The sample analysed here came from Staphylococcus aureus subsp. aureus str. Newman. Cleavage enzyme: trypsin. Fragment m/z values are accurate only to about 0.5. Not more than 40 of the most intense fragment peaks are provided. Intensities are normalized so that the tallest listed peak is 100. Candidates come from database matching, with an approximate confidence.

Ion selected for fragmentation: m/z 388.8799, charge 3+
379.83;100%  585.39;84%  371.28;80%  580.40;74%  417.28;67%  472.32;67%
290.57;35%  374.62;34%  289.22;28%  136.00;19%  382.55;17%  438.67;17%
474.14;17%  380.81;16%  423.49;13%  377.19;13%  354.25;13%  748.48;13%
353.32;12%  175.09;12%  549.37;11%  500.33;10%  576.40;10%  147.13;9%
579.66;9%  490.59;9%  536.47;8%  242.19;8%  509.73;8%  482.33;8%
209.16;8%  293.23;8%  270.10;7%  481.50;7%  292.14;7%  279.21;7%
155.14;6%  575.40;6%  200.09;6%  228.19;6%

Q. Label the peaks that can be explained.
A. {"585.39": "b5", "580.40": "y5", "417.28": "y4", "472.32": "b4", "290.57": "y5 2+", "374.62": "b6 2+", "289.22": "y3", "136.00": "immonium Y", "438.67": "b7 2+", "474.14": "b8 2+", "748.48": "b6", "147.13": "y1", "209.16": "y4 2+", "293.23": "b5 2+", "228.19": "b2"}

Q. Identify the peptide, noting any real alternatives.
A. KVDELYQAAK, 0.99